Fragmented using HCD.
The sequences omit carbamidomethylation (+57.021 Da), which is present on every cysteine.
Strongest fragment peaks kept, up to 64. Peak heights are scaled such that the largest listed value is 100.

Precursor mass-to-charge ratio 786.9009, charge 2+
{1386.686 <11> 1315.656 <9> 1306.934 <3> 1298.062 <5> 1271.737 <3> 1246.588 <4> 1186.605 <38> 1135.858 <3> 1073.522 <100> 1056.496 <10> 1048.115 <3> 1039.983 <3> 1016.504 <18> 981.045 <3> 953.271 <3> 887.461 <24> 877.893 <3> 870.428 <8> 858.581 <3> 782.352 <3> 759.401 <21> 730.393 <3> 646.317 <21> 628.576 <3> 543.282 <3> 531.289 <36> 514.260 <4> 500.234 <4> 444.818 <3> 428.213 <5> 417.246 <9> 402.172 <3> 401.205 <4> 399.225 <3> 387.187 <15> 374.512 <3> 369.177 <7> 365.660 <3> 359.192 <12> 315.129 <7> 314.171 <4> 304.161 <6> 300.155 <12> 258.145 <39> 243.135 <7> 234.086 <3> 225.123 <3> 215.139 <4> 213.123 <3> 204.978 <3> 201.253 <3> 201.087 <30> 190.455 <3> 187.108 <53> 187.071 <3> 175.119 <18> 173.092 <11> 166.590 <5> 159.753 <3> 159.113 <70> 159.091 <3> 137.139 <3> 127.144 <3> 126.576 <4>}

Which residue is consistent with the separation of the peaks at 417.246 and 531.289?
The match is asparagine (N): gap 114.043, residue mass 114.043.

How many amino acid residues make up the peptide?
Length: 14 residues.

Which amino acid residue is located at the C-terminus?
Arginine (R)

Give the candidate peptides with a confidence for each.
SVAELGEQIDNLQ[+0.9840]R
How sure: almost certain, 99%

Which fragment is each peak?
y9 at 1073.52 | a2 at 159.11 | b2 at 187.11 | b3 at 258.15 | y10 at 1186.61 | y4 at 531.29 | internal AE at 201.09 | y7 at 887.46 | y5 at 646.32 | y6 at 759.40 | y8 at 1016.50 | y1 at 175.12 | b4 at 387.19 | internal VAE at 300.16 | a4 at 359.19 | internal AE-CO at 173.09 | y12 at 1386.69 | y9-NH3 at 1056.50 | y11 at 1315.66 | y3 at 417.25 | y7-NH3 at 870.43 | internal GEQ at 315.13 | internal EL at 243.14 | b4-H2O at 369.18 | y2 at 304.16 | internal LGEQ at 428.21 | internal AEL at 314.17 | y4-NH3 at 514.26 | internal EL-CO at 215.14 | internal GE at 187.07 | internal EL-H2O at 225.12

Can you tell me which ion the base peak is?
m/z 1073.522 = y9; the last 9 residues (GEQIDNLQR), charge 1+.

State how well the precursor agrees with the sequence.
The expected m/z is 786.8968, making the error +5.2 ppm.

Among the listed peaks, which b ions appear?
b2, b3 and b4.